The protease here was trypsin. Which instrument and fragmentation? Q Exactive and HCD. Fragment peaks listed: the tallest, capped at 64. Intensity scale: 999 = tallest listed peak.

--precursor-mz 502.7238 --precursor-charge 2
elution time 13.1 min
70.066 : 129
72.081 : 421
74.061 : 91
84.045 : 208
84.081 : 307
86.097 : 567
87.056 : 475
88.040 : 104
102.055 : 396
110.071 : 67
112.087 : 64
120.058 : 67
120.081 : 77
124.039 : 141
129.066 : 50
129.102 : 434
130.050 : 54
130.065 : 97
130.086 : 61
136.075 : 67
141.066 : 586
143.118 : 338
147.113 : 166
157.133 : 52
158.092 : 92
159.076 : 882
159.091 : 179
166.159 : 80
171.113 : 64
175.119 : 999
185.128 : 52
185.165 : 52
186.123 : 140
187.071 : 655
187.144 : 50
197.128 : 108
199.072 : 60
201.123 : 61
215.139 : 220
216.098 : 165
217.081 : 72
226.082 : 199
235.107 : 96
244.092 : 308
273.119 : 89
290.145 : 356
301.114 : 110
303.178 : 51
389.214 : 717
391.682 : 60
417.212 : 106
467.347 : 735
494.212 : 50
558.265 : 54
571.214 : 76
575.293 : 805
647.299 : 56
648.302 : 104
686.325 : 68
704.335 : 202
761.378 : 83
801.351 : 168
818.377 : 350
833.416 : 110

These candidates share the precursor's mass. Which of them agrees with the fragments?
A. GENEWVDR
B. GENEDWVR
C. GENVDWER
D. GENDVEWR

Answer A: GENEWVDR.

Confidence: almost certain, 99%
Peak labels: 72.081 immonium V, 84.045 immonium E-H2O, 87.056 immonium N, 88.040 immonium D, 102.055 immonium E, 112.087 immonium R-NH3, 158.092 y1-NH3, 159.076 a2, 159.091 immonium W, 175.119 y1, 187.071 b2, 216.098 internal EN-CO, 226.082 internal EN-H2O, 244.092 internal EN, 273.119 a3, 290.145 y2, 301.114 b3, 389.214 y3, 494.212 p-NH3 2+, 558.265 y4-NH3, 575.293 y4, 686.325 y5-H2O, 704.335 y5, 801.351 y6-NH3, 818.377 y6